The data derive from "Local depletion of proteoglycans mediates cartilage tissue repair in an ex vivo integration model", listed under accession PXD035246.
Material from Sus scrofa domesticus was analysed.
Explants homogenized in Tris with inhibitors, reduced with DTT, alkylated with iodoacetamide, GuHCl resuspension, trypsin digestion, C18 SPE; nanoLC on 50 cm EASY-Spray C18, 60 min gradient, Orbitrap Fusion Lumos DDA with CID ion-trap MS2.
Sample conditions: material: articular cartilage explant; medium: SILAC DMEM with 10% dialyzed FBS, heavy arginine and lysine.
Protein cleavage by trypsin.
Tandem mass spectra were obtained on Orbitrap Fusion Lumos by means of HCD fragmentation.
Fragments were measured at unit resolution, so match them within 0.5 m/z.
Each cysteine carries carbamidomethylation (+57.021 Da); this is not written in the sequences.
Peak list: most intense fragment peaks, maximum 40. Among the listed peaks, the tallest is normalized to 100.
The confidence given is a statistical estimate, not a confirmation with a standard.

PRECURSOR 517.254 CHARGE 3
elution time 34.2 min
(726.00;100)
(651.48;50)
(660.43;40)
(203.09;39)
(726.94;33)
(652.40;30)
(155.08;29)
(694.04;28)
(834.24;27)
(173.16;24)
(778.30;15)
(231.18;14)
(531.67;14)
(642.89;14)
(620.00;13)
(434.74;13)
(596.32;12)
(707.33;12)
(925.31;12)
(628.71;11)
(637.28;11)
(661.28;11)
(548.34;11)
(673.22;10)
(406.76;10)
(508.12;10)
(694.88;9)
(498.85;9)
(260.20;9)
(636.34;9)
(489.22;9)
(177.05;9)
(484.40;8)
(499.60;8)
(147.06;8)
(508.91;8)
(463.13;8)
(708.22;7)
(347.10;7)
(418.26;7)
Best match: VMQEHFAAM[Oxidation]AASLK - 0.99
Molecular formula: C67H108N18O20S2
Measured neutral mass: 1548.740 Da
Explained peaks: 147.06 (y1) | 260.20 (y2) | 347.10 (y3) | 418.26 (y4) | 489.22 (y5) | 636.34 (y6) | 707.33 (y7) | 778.30 (y8) | 925.31 (y9) | 463.13 (y9++) | 596.32 (y11++) | 660.43 (y12++) | 726.00 (y13++) | 484.40 (y13+++) | 231.18 (b2) | 651.48 (y12-H2O++) | 203.09 (a2) | 531.67 (y10++ or b9++)